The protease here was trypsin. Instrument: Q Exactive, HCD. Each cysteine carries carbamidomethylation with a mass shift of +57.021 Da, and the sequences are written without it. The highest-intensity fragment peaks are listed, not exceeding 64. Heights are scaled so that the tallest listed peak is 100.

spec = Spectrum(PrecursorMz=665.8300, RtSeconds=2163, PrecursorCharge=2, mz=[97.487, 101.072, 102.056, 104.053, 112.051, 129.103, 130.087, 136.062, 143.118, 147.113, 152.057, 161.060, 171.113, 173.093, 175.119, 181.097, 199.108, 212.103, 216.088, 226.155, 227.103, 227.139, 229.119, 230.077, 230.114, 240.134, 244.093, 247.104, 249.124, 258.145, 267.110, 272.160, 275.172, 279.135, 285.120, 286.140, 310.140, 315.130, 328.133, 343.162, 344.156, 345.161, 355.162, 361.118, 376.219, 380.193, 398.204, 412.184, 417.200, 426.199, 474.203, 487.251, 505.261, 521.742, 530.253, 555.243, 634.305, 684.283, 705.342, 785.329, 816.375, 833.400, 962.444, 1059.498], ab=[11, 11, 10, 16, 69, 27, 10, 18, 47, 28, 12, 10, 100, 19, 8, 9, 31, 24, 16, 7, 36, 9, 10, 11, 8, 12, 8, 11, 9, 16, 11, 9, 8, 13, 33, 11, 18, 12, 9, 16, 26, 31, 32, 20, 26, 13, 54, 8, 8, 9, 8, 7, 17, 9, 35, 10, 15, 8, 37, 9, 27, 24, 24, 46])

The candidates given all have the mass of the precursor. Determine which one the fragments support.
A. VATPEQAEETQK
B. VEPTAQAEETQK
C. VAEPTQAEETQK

VATPEQAEETQK, choice A.

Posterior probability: 99%
What each peak is:
m/z 147.11: y1
m/z 275.17: y2
m/z 376.22: y3
m/z 505.26: y4
m/z 634.31: y5
m/z 705.34: y6
m/z 833.40: y7
m/z 417.20: y7^2
m/z 962.44: y8
m/z 1059.50: y9
m/z 530.25: y9^2
m/z 171.11: b2
m/z 272.16: b3
m/z 129.10: y1-18
m/z 130.09: y1-17
m/z 258.15: y2-17
m/z 487.25: y4-18
m/z 816.38: y7-17
m/z 521.74: y9-17^2
m/z 143.12: a2
m/z 355.16: int PEQ
m/z 426.20: int PEQA
m/z 555.24: int PEQAE
m/z 684.28: int PEQAEE
m/z 101.07: imm. Q
m/z 102.06: imm. E